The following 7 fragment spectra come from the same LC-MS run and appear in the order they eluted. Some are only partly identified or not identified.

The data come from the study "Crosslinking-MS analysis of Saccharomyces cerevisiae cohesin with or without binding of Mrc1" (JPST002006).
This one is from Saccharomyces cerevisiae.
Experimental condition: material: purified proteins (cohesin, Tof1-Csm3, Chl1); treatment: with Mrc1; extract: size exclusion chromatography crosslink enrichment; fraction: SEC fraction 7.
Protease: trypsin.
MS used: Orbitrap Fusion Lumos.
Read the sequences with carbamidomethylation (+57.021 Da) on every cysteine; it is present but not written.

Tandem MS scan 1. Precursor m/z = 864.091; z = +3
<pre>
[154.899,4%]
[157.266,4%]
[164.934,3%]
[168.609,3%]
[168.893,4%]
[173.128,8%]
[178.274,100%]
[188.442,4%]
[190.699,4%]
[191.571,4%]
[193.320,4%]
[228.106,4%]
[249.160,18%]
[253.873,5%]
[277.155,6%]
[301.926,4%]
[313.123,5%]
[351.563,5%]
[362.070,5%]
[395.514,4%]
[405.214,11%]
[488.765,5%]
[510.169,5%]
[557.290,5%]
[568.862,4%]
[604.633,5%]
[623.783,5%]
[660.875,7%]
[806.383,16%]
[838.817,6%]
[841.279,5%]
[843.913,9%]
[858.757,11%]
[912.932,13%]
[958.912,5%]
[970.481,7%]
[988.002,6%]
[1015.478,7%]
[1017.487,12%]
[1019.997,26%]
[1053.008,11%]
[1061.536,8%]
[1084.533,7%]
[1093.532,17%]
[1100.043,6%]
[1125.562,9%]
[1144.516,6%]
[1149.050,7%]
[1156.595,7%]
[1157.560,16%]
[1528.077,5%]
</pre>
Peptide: IYQFTLYDRELNEVINQM(ox)ER - 90%
Annotation:
<pre>
[154.899,4%] "none"
[157.266,4%] "none"
[164.934,3%] "none"
[168.609,3%] "none"
[168.893,4%] "none"
[173.128,8%] "none"
[178.274,100%] "none"
[188.442,4%] "none"
[190.699,4%] "none"
[191.571,4%] "none"
[193.320,4%] "none"
[228.106,4%] "none"
[249.160,18%] "a2"
[253.873,5%] "none"
[277.155,6%] "b2"
[301.926,4%] "none"
[313.123,5%] "none"
[351.563,5%] "none"
[362.070,5%] "none"
[395.514,4%] "none"
[405.214,11%] "b3"
[488.765,5%] "none"
[510.169,5%] "none"
[557.290,5%] "none"
[568.862,4%] "none"
[604.633,5%] "none"
[623.783,5%] "none"
[660.875,7%] "none"
[806.383,16%] "y6"
[838.817,6%] "none"
[841.279,5%] "none"
[843.913,9%] "none"
[858.757,11%] "none"
[912.932,13%] "y14^2"
[958.912,5%] "none"
[970.481,7%] "none"
[988.002,6%] "y16-CH4SO^2"
[1015.478,7%] "none"
[1017.487,12%] "none"
[1019.997,26%] "y16^2"
[1053.008,11%] "none"
[1061.536,8%] "b17-H2O^2"
[1084.533,7%] "y17-H2O^2"
[1093.532,17%] "y17^2"
[1100.043,6%] "none"
[1125.562,9%] "y18-CH4SO^2"
[1144.516,6%] "none"
[1149.050,7%] "y18-NH3^2"
[1156.595,7%] "none"
[1157.560,16%] "y18^2"
[1528.077,5%] "none"
</pre>

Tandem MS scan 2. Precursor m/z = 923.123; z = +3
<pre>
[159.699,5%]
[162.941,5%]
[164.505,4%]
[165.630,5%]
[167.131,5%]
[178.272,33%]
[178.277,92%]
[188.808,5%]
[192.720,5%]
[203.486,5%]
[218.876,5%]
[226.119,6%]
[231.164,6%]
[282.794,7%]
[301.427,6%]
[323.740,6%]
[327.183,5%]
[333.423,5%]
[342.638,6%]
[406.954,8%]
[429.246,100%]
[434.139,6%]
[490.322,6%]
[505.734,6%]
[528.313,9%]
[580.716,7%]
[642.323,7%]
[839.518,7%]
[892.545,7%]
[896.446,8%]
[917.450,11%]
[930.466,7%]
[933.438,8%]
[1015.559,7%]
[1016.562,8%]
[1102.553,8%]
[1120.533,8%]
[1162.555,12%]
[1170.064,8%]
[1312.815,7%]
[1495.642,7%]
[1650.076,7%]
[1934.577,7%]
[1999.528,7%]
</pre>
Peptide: GDIVRM(ox)LETAGFSMNNPYNIVPQGK - 60%
Annotation:
<pre>
[159.699,5%] "none"
[162.941,5%] "none"
[164.505,4%] "none"
[165.630,5%] "none"
[167.131,5%] "none"
[178.272,33%] "none"
[178.277,92%] "none"
[188.808,5%] "none"
[192.720,5%] "none"
[203.486,5%] "none"
[218.876,5%] "none"
[226.119,6%] "none"
[231.164,6%] "none"
[282.794,7%] "none"
[301.427,6%] "none"
[323.740,6%] "none"
[327.183,5%] "none"
[333.423,5%] "none"
[342.638,6%] "none"
[406.954,8%] "none"
[429.246,100%] "y4"
[434.139,6%] "none"
[490.322,6%] "none"
[505.734,6%] "none"
[528.313,9%] "y5"
[580.716,7%] "none"
[642.323,7%] "none"
[839.518,7%] "none"
[892.545,7%] "none"
[896.446,8%] "none"
[917.450,11%] "p-NH3^3"
[930.466,7%] "b8"
[933.438,8%] "none"
[1015.559,7%] "y9"
[1016.562,8%] "y9 M+1"
[1102.553,8%] "b10"
[1120.533,8%] "b20^2"
[1162.555,12%] "none"
[1170.064,8%] "b21^2"
[1312.815,7%] "none"
[1495.642,7%] "none"
[1650.076,7%] "none"
[1934.577,7%] "none"
[1999.528,7%] "none"
</pre>

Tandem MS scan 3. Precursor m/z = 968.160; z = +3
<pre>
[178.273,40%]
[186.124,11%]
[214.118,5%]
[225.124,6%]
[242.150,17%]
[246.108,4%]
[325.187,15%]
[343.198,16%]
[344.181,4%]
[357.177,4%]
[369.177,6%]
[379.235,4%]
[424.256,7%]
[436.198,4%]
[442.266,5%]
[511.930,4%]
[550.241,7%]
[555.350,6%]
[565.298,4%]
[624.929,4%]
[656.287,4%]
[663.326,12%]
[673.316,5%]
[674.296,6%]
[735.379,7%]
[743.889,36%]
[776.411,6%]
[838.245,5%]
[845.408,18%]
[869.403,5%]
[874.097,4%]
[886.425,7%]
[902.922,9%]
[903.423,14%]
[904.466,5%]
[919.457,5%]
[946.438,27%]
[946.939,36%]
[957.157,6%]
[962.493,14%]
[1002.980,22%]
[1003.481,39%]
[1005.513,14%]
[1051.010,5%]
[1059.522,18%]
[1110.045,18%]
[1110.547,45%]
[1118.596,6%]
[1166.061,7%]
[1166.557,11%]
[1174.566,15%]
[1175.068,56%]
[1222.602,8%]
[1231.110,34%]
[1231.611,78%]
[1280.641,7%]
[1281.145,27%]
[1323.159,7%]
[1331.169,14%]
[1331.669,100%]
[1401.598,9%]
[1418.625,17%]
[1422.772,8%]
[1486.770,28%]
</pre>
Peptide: LQTVLETLLSDVNQNQRNVNETMSR - 90%
Annotation:
<pre>
[178.273,40%] "none"
[186.124,11%] "none"
[214.118,5%] "none"
[225.124,6%] "b2-NH3"
[242.150,17%] "b2"
[246.108,4%] "none"
[325.187,15%] "b3-H2O"
[343.198,16%] "b3"
[344.181,4%] "internal LET"
[357.177,4%] "none"
[369.177,6%] "none"
[379.235,4%] "none"
[424.256,7%] "b4-H2O"
[436.198,4%] "none"
[442.266,5%] "b4"
[511.930,4%] "none"
[550.241,7%] "none"
[555.350,6%] "b5"
[565.298,4%] "none"
[624.929,4%] "none"
[656.287,4%] "none"
[663.326,12%] "none"
[673.316,5%] "none"
[674.296,6%] "none"
[735.379,7%] "none"
[743.889,36%] "none"
[776.411,6%] "none"
[838.245,5%] "none"
[845.408,18%] "y14^2"
[869.403,5%] "none"
[874.097,4%] "none"
[886.425,7%] "none"
[902.922,9%] "y15^2"
[903.423,14%] "y15^2 M+1"
[904.466,5%] "none"
[919.457,5%] "none"
[946.438,27%] "y16^2"
[946.939,36%] "y16^2 M+1"
[957.157,6%] "none"
[962.493,14%] "p-NH3^3"
[1002.980,22%] "y17^2"
[1003.481,39%] "y17^2 M+1"
[1005.513,14%] "none"
[1051.010,5%] "y18-NH3^2"
[1059.522,18%] "y18^2"
[1110.045,18%] "y19^2"
[1110.547,45%] "y19^2 M+1"
[1118.596,6%] "none"
[1166.061,7%] "y20-NH3^2"
[1166.557,11%] "y20-NH3^2 M+1"
[1174.566,15%] "y20^2"
[1175.068,56%] "none"
[1222.602,8%] "y21-NH3^2"
[1231.110,34%] "y21^2"
[1231.611,78%] "y21^2 M+1"
[1280.641,7%] "y22^2"
[1281.145,27%] "none"
[1323.159,7%] "none"
[1331.169,14%] "y23^2"
[1331.669,100%] "none"
[1401.598,9%] "none"
[1418.625,17%] "none"
[1422.772,8%] "none"
[1486.770,28%] "none"
</pre>

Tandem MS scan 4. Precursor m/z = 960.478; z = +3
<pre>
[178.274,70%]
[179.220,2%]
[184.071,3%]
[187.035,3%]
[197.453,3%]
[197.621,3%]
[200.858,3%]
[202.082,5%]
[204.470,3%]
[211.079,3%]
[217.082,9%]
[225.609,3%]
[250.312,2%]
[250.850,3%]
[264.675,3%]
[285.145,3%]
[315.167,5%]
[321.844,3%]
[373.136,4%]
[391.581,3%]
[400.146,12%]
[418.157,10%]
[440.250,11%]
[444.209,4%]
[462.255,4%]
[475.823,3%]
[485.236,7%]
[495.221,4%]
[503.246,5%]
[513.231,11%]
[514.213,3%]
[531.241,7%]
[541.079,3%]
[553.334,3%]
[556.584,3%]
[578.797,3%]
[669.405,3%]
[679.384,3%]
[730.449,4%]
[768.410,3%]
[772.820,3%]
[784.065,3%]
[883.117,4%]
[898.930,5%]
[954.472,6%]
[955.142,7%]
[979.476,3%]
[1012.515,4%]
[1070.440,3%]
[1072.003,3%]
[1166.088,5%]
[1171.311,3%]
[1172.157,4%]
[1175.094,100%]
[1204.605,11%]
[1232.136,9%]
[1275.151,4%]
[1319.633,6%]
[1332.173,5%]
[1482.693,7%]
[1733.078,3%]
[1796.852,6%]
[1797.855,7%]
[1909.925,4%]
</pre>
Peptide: SENSLPTQLISNLYDGGEELEKSEVK - 90%
Annotation:
<pre>
[178.274,70%] "none"
[179.220,2%] "none"
[184.071,3%] "internal NS-H2O"
[187.035,3%] "none"
[197.453,3%] "none"
[197.621,3%] "none"
[200.858,3%] "none"
[202.082,5%] "internal NS"
[204.470,3%] "none"
[211.079,3%] "none"
[217.082,9%] "b2"
[225.609,3%] "none"
[250.312,2%] "none"
[250.850,3%] "none"
[264.675,3%] "none"
[285.145,3%] "none"
[315.167,5%] "internal NSL"
[321.844,3%] "none"
[373.136,4%] "internal GGEE"
[391.581,3%] "none"
[400.146,12%] "b4-H2O"
[418.157,10%] "b4"
[440.250,11%] "internal LPTQ"
[444.209,4%] "internal ENSL"
[462.255,4%] "y4"
[475.823,3%] "none"
[485.236,7%] "none"
[495.221,4%] "none"
[503.246,5%] "a5"
[513.231,11%] "b5-H2O"
[514.213,3%] "b5-NH3"
[531.241,7%] "b5"
[541.079,3%] "none"
[553.334,3%] "internal PTQLI"
[556.584,3%] "none"
[578.797,3%] "none"
[669.405,3%] "none"
[679.384,3%] "none"
[730.449,4%] "none"
[768.410,3%] "none"
[772.820,3%] "none"
[784.065,3%] "none"
[883.117,4%] "none"
[898.930,5%] "y16^2"
[954.472,6%] "p-H2O^3"
[955.142,7%] "none"
[979.476,3%] "none"
[1012.515,4%] "none"
[1070.440,3%] "none"
[1072.003,3%] "none"
[1166.088,5%] "y21-H2O^2"
[1171.311,3%] "none"
[1172.157,4%] "none"
[1175.094,100%] "y21^2"
[1204.605,11%] "y11"
[1232.136,9%] "none"
[1275.151,4%] "y23^2"
[1319.633,6%] "y12"
[1332.173,5%] "y24^2"
[1482.693,7%] "y13"
[1733.078,3%] "none"
[1796.852,6%] "y16"
[1797.855,7%] "y16 M+1"
[1909.925,4%] "y17"
</pre>

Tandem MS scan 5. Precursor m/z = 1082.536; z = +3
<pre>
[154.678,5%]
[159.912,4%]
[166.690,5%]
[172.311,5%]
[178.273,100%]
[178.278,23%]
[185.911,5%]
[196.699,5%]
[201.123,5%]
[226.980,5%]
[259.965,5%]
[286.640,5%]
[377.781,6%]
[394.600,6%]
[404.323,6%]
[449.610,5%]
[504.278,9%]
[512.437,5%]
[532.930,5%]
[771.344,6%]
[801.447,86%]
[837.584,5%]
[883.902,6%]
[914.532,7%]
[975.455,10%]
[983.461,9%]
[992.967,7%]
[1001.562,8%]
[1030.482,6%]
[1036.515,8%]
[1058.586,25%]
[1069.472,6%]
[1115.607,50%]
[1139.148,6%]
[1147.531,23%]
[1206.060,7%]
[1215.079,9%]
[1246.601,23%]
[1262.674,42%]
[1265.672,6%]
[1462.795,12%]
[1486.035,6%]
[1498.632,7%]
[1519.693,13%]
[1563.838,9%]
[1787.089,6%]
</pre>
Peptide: FAAERMNNGGVVTGDYTSLFGGSIPSIESIR - 90%
Annotation:
<pre>
[154.678,5%] "none"
[159.912,4%] "none"
[166.690,5%] "none"
[172.311,5%] "none"
[178.273,100%] "none"
[178.278,23%] "none"
[185.911,5%] "none"
[196.699,5%] "none"
[201.123,5%] "internal VT"
[226.980,5%] "none"
[259.965,5%] "none"
[286.640,5%] "none"
[377.781,6%] "none"
[394.600,6%] "none"
[404.323,6%] "none"
[449.610,5%] "none"
[504.278,9%] "y4"
[512.437,5%] "none"
[532.930,5%] "none"
[771.344,6%] "none"
[801.447,86%] "y7"
[837.584,5%] "none"
[883.902,6%] "b17-NH3^2"
[914.532,7%] "y8"
[975.455,10%] "none"
[983.461,9%] "b19-H2O^2"
[992.967,7%] "none"
[1001.562,8%] "y9"
[1030.482,6%] "none"
[1036.515,8%] "none"
[1058.586,25%] "y10"
[1069.472,6%] "none"
[1115.607,50%] "y11"
[1139.148,6%] "none"
[1147.531,23%] "b11"
[1206.060,7%] "none"
[1215.079,9%] "none"
[1246.601,23%] "b12"
[1262.674,42%] "y12"
[1265.672,6%] "none"
[1462.795,12%] "y14"
[1486.035,6%] "none"
[1498.632,7%] "none"
[1519.693,13%] "b15"
[1563.838,9%] "y15"
[1787.089,6%] "none"
</pre>

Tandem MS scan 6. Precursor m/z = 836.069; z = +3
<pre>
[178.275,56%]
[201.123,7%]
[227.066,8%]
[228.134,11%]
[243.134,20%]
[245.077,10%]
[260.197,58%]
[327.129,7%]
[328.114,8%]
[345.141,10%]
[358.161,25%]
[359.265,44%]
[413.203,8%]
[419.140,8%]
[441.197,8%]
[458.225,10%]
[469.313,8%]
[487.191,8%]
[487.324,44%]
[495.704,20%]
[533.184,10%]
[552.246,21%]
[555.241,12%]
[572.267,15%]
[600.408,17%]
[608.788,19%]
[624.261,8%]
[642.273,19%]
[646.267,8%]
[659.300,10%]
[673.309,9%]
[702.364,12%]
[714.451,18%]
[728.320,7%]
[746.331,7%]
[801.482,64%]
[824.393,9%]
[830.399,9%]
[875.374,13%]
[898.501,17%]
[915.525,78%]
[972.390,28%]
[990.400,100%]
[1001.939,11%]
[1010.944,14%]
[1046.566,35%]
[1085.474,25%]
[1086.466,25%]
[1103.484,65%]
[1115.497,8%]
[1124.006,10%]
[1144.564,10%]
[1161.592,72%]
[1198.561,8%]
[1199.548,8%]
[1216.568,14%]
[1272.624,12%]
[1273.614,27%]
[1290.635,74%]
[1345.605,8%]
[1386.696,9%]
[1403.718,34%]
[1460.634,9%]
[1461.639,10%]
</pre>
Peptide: QSELNSSEDILEDMNSNLQVLK - 99%
Annotation:
<pre>
[178.275,56%] "none"
[201.123,7%] "none"
[227.066,8%] "internal ED-H2O"
[228.134,11%] "internal LN"
[243.134,20%] "internal EL"
[245.077,10%] "internal ED"
[260.197,58%] "y2"
[327.129,7%] "b3-H2O"
[328.114,8%] "b3-NH3"
[345.141,10%] "b3"
[358.161,25%] "internal EDI"
[359.265,44%] "y3"
[413.203,8%] "none"
[419.140,8%] "internal SSED"
[441.197,8%] "b4-NH3"
[458.225,10%] "b4"
[469.313,8%] "y4-H2O"
[487.191,8%] "none"
[487.324,44%] "y4"
[495.704,20%] "none"
[533.184,10%] "none"
[552.246,21%] "none"
[555.241,12%] "b5-NH3"
[572.267,15%] "b5"
[600.408,17%] "y5"
[608.788,19%] "none"
[624.261,8%] "none"
[642.273,19%] "b6-NH3"
[646.267,8%] "none"
[659.300,10%] "b6"
[673.309,9%] "none"
[702.364,12%] "y12^2"
[714.451,18%] "y6"
[728.320,7%] "b7-H2O"
[746.331,7%] "b7"
[801.482,64%] "y7"
[824.393,9%] "none"
[830.399,9%] "p-NH3^3"
[875.374,13%] "b8"
[898.501,17%] "y8-NH3"
[915.525,78%] "y8"
[972.390,28%] "b9-H2O"
[990.400,100%] "b9"
[1001.939,11%] "none"
[1010.944,14%] "none"
[1046.566,35%] "y9"
[1085.474,25%] "b10-H2O"
[1086.466,25%] "b10-NH3"
[1103.484,65%] "b10"
[1115.497,8%] "none"
[1124.006,10%] "none"
[1144.564,10%] "y10-NH3"
[1161.592,72%] "y10"
[1198.561,8%] "b11-H2O"
[1199.548,8%] "b11-NH3"
[1216.568,14%] "b11"
[1272.624,12%] "y11-H2O"
[1273.614,27%] "y11-NH3"
[1290.635,74%] "y11"
[1345.605,8%] "b12"
[1386.696,9%] "y12-NH3"
[1403.718,34%] "y12"
[1460.634,9%] "b13"
[1461.639,10%] "b13 M+1"
</pre>

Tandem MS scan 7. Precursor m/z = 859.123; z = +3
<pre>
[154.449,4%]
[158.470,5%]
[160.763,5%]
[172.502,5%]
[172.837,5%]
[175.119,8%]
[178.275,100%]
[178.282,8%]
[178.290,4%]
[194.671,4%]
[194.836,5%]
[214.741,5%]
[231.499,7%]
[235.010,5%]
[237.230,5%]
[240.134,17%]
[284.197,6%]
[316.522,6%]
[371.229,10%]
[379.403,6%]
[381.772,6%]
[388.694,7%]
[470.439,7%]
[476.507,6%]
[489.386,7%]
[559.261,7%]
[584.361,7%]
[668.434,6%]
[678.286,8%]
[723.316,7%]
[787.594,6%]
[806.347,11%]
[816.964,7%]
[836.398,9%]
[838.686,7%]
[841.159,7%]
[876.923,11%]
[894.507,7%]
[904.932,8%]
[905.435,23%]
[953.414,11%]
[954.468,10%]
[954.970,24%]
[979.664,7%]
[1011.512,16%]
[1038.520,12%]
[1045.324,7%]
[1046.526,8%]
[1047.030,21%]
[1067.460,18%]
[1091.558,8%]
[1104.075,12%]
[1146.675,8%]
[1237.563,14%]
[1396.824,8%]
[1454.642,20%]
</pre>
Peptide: GSLLLAIVGGKLSEGINFQDDLCR - 90%
Annotation:
<pre>
[154.449,4%] "none"
[158.470,5%] "none"
[160.763,5%] "none"
[172.502,5%] "none"
[172.837,5%] "none"
[175.119,8%] "y1"
[178.275,100%] "none"
[178.282,8%] "none"
[178.290,4%] "none"
[194.671,4%] "none"
[194.836,5%] "none"
[214.741,5%] "none"
[231.499,7%] "none"
[235.010,5%] "none"
[237.230,5%] "none"
[240.134,17%] "b3-H2O"
[284.197,6%] "internal AIV"
[316.522,6%] "none"
[371.229,10%] "b4"
[379.403,6%] "none"
[381.772,6%] "none"
[388.694,7%] "none"
[470.439,7%] "none"
[476.507,6%] "none"
[489.386,7%] "none"
[559.261,7%] "none"
[584.361,7%] "none"
[668.434,6%] "b7"
[678.286,8%] "y5"
[723.316,7%] "none"
[787.594,6%] "none"
[806.347,11%] "y6"
[816.964,7%] "none"
[836.398,9%] "none"
[838.686,7%] "none"
[841.159,7%] "none"
[876.923,11%] "none"
[894.507,7%] "none"
[904.932,8%] "y16^2"
[905.435,23%] "none"
[953.414,11%] "y7"
[954.468,10%] "y17^2"
[954.970,24%] "none"
[979.664,7%] "none"
[1011.512,16%] "none"
[1038.520,12%] "none"
[1045.324,7%] "none"
[1046.526,8%] "y19^2"
[1047.030,21%] "none"
[1067.460,18%] "y8"
[1091.558,8%] "none"
[1104.075,12%] "none"
[1146.675,8%] "none"
[1237.563,14%] "y10"
[1396.824,8%] "none"
[1454.642,20%] "none"
</pre>